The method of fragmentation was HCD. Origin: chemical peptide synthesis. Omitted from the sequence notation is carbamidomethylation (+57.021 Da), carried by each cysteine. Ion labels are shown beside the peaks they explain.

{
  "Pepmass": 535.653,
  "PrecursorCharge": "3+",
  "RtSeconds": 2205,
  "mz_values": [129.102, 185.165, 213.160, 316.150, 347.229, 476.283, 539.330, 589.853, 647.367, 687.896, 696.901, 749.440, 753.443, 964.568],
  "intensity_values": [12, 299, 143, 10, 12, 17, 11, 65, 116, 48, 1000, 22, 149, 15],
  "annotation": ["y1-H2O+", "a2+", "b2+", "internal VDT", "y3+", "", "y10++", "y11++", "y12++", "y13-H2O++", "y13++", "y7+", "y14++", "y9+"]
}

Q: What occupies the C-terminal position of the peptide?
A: That is lysine (K).

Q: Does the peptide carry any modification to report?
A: No, nothing to report.

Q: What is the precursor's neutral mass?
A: Multiplying (m/z − 1.00728) by 3 gives a neutral mass of 1603.937 Da.

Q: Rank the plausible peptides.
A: VIVDTLSKSTTISLK
Match confidence: confident
Lower-ranked matches: none in contention

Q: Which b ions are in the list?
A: b2.

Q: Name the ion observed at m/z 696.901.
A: Peak at m/z 696.901, assigned y13++: the last 13 residues (VDTLSKSTTISLK), charge 2+.

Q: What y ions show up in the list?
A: y3, y7, y9, y10, y11, y12, y13 and y14.

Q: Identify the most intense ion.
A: The signal at m/z 696.901 corresponds to y13++, namely the last 13 residues (VDTLSKSTTISLK), charge 2+.